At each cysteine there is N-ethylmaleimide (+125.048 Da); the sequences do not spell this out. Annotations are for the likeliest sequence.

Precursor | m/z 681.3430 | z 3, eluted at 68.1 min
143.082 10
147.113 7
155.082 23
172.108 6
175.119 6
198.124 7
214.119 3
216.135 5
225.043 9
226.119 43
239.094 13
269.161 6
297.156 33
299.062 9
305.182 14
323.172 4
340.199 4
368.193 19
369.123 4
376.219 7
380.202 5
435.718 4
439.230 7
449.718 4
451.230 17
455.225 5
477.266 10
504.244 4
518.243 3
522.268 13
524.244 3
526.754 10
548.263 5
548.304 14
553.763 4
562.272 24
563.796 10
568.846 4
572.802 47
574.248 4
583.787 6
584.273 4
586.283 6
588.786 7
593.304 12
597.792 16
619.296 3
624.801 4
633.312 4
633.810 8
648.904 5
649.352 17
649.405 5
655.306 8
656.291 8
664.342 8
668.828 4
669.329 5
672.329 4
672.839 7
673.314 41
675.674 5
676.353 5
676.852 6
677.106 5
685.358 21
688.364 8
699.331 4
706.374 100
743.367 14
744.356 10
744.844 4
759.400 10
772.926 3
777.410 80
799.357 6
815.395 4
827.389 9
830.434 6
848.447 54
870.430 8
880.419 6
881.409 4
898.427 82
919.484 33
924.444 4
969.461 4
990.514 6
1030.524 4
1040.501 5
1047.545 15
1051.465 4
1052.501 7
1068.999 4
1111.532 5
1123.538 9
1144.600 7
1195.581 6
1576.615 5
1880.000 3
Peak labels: 147.11 -> y1+ +K, 305.18 -> y3+ +SA, 376.22 -> y4+ +A, 477.27 -> y5+ +T, 548.30 -> y6+ +A, 649.35 -> y7+ +T, 706.37 -> y8+ +G, 777.41 -> y9+ +A, 848.45 -> y10+ +A, 919.48 -> y11+ +A, 990.51 -> y12+ +A, 1047.55 -> y13+ +G, 1144.60 -> y14+ +P, 572.80 -> y14++, 685.36 -> y17++ +PGA, 216.14 -> b2+ +SK, 574.25 -> b5+ +END, 673.31 -> b6+ +V, 827.39 -> b8+ +PG, 898.43 -> b9+ +A, 449.72 -> b9++, 1052.50 -> b11+ +PG, 526.75 -> b11++, 1123.54 -> b12+ +A, 562.27 -> b12++, 597.79 -> b13++ +A, 633.31 -> b14++ +A, 668.83 -> b15++ +A, 688.36 -> y8-H2O+, 759.40 -> y9-H2O+, 380.20 -> y9-H2O++, 830.43 -> y10-H2O+, 1030.52 -> y13-NH3+, 563.80 -> y14-H2O++, 676.35 -> y17-H2O++, 198.12 -> b2-H2O+, 655.31 -> b6-H2O+, 656.29 -> b6-NH3+, 880.42 -> b9-H2O+, 881.41 -> b9-NH3+, 518.24 -> b11-NH3++, 553.76 -> b12-NH3++, 588.79 -> b13-H2O++, 624.80 -> b14-NH3++, 870.43 -> a9+, 675.67 -> parent-NH3+++, 143.08 -> int. AA, 155.08 -> int. PG, 214.12 -> int. AAA, 226.12 -> int. PGA, 297.16 -> int. APGA, 323.17 -> int. PGAP, 368.19 -> int. PGAAA, 439.23 -> int. PGAAAA, 451.23 -> int. PGAPGA, 669.33 -> b15++ M+1, 676.85 -> y17-H2O++ M+1
Match: SKENDVPGAPGAAAAGTATASAK
How sure: 99%
Modified residues: none | Calculated mass: 2041.0076 Da | Precursor mass error: -0.2 ppm | Share of listed intensity explained: 79% | Backbone bonds with an ion: 17 of 22 | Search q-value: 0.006 | Source protein: non-specific serine/threonine protein kinase (msn, Q9W002) | Organism: Drosophila melanogaster | Residues the ladder does not order: S1-K2, E3-D5, P7-G8, S21-A22

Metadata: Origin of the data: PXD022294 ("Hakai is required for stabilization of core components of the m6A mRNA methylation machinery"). The sample originates from Drosophila melanogaster. Recorded for this sample: strain: S2R+; material: cells; genotype: control knockdown (lacZ dsRNA). The digestion used trypsin. Acquired on Q Exactive Plus with HCD.